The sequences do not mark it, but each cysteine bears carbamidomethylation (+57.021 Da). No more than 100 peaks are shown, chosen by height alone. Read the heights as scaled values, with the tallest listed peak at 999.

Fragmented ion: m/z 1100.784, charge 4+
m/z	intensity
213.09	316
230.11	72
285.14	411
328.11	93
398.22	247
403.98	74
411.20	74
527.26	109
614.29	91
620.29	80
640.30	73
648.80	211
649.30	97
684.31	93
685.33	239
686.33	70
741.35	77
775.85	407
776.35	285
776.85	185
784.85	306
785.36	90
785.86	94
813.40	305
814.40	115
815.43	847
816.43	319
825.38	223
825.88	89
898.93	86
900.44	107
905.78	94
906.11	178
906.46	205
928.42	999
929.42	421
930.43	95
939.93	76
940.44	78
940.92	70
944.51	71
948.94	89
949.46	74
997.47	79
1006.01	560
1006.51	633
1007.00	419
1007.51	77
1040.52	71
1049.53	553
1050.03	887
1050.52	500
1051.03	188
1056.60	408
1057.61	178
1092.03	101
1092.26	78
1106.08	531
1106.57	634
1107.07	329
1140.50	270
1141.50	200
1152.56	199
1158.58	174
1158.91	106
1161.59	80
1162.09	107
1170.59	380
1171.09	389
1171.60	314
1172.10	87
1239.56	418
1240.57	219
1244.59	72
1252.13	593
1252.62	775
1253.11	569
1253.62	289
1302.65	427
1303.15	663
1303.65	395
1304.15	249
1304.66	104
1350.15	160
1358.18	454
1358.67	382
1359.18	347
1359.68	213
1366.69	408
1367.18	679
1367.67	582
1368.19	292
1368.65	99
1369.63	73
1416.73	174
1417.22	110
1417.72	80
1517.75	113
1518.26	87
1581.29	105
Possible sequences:
1. FHIESAQDPDVGANSVQTYELSPSEHFELDLKPLQENSK at M+1 [fairly high, 90%]
Bond coverage: 22 of 38
Protein: Protocadherin alpha-C2 (PCDHAC2, Q9Y5I4)
Protein positions: 167-205
Assignments: [(928.42, "b8"), (1050.03, "y18++ iso1"), (815.43, "y7"), (1252.62, "y21++ iso1"), (1303.15, "y22++ iso1"), (1006.51, "y17++ iso1"), (1252.13, "y21++"), (1006.01, "y17++"), (1049.53, "y18++"), (1106.08, "y19++"), (1050.52, "y18++ iso2"), (1358.18, "y23-NH3++"), (1302.65, "y22++"), (929.42, "b8 iso1"), (1007.00, "y17++ iso2"), (1239.56, "b11"), (285.14, "b2"), (1056.60, "y9"), (1366.69, "y23++"), (775.85, "b15-H2O++"), (1303.65, "y22++ iso2"), (1171.09, "y20++ iso1"), (1358.67, "y23-NH3++ iso1"), (1170.59, "y20++"), (1359.18, "y23-NH3++ iso2"), (816.43, "y7 iso1"), (213.09, "internal DP"), (1171.60, "y20++ iso2"), (784.85, "b15++"), (813.40, "b7"), (776.35, "b15-H2O++ iso1"), (1140.50, "b10"), (1304.15, "y22++ iso3"), (398.22, "b3"), (685.33, "b6"), (825.38, "b16-H2O++"), (1240.57, "b11 iso1"), (1359.68, "y23-NH3++ iso3"), (648.80, "b12++"), (1051.03, "y18++ iso3"), (776.85, "b15-H2O++ iso2"), (1057.61, "y9 iso1"), (814.40, "b7 iso1"), (527.26, "b4"), (1162.09, "y20-H2O++ iso1"), (649.30, "b12++ iso1"), (930.43, "b8 iso2"), (785.86, "b15++ iso2"), (684.31, "b13++"), (328.11, "internal DPD"), (614.29, "b5"), (785.36, "b15++ iso1"), (825.88, "b16-H2O++ iso1"), (948.94, "b18++"), (1172.10, "y20++ iso3"), (1161.59, "y20-H2O++"), (620.29, "b11++"), (1007.51, "y17++ iso3"), (741.35, "b14++"), (939.93, "b18-H2O++"), (230.11, "y4-H2O++"), (1040.52, "y18-H2O++"), (686.33, "b6 iso1")]

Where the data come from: Species of origin: Homo sapiens. Protease for the digest: trypsin. Fragmentation = HCD.